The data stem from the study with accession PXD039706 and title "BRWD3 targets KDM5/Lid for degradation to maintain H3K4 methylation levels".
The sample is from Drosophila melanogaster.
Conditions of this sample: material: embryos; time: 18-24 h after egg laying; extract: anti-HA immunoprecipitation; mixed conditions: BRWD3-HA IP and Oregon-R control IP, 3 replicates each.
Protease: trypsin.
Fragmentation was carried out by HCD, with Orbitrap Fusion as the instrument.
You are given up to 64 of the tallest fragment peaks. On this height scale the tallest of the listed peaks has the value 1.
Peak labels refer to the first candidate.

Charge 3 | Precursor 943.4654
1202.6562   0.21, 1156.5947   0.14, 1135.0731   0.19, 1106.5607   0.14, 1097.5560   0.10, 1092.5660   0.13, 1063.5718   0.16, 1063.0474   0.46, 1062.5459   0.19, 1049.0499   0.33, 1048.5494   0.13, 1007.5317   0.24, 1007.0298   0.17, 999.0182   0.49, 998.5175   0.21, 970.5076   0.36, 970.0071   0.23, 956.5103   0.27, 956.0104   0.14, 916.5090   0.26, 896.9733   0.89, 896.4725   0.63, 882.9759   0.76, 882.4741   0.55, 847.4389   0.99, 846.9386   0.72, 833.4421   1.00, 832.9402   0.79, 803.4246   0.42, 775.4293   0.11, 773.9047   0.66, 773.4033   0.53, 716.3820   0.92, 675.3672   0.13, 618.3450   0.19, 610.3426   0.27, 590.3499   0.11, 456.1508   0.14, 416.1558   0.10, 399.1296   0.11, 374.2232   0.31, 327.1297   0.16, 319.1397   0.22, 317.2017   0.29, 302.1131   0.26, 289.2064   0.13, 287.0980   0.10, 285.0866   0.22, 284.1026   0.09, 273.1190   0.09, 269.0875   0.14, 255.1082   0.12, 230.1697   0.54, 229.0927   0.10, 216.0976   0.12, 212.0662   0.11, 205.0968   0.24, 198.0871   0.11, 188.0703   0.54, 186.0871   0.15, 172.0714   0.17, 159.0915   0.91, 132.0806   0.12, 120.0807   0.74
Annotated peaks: 847.4389 b13^2 13C; 716.3820 b11^2; 159.0915 immonium W; 896.9733 b14^2 13C; 120.0807 immonium F; 846.9386 b13^2; 773.9047 b12^2 13C; 896.4725 b14^2; 230.1697 intact tag; 773.4033 b12^2; 1063.0474 b17^2 13C; 803.4246 b6; 970.5076 b15^2 13C; 374.2232 b2; 317.2017 b1; 610.3426 b9^2; 302.1131 y2-17; 916.5090 b7; 205.0968 y1; 970.0071 b15^2; 319.1397 y2; 1202.6562 b9-17; 998.5175 b16^2; 1062.5459 b17^2; 618.3450 b4; 172.0714 internal GN; 327.1297 internal PDN; 1063.5718 b8; 186.0871 internal GQ; 289.2064 a1; 675.3672 b5; 255.1082 internal GQS-18; 216.0976 internal QS; 198.0871 internal QS-18; 775.4293 a6; 590.3499 a4; 229.0927 internal NN; 1097.5560 b18-17^2; 416.1558 y3-17; 273.1190 internal GQS
Best hit: [TMT6plex]-SGPFGQIFRPDNFVFGQSGAGNNW
Confidence: near certain, 99%
Could also be: none
Chemical formula: C127[13C]4H183N34[15N]O36 | Calculated monoisotopic mass: 2827.3670 Da | Mass error: +2.6 ppm | Backbone bonds with an ion: 17 of 23 | Neutral mass: 2827.374 Da | Stretches of unproven order: P3-F4, P10-D11, S18-N22